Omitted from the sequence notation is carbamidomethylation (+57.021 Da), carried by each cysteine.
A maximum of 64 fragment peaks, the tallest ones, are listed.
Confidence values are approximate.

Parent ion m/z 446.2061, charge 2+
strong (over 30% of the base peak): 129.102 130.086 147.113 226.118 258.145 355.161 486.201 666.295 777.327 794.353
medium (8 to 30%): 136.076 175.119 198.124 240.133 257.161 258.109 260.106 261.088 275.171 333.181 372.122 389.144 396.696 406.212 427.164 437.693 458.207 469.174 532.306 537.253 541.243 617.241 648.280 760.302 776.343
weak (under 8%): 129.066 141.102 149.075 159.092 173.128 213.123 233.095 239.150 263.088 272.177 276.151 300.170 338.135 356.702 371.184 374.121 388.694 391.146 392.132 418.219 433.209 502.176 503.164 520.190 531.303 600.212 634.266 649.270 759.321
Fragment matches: 129.102 y1-H2O, 130.086 y1-NH3, 147.113 y1, 198.124 a2, 226.118 b2, 233.095 EM-CO internal, 257.161 y2-H2O, 258.109 QE internal, 258.145 y2-NH3, 260.106 MQ internal, 261.088 EM internal, 263.088 MM internal, 275.171 y2, 338.135 b3-NH3, 355.161 b3, 374.121 EMM-H2O internal, 391.146 MMQ internal, 392.132 EMM internal, 406.212 y3, 437.693 p-NH3(2+), 458.207 a4, 469.174 b4-NH3, 486.201 b4, 520.190 QEMM internal, 537.253 y4, 600.212 b5-NH3, 617.241 b5, 648.280 y5-H2O, 649.270 y5-NH3, 666.295 y5, 776.343 y6-H2O, 777.327 y6-NH3, 794.353 y6
Possible peptides:
  PQEMMQK | 99%
PTMs: none | Theoretical neutral mass: 890.3990 Da | Matched intensity: 76% | Observed mass: 890.398 Da | Cleavage: one end was not made by the enzyme | Order not fixed by the main ion series: none

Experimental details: The digesting enzyme was trypsin. Mass spectrometer: Orbitrap Exploris 480. Fragmentation method: HCD.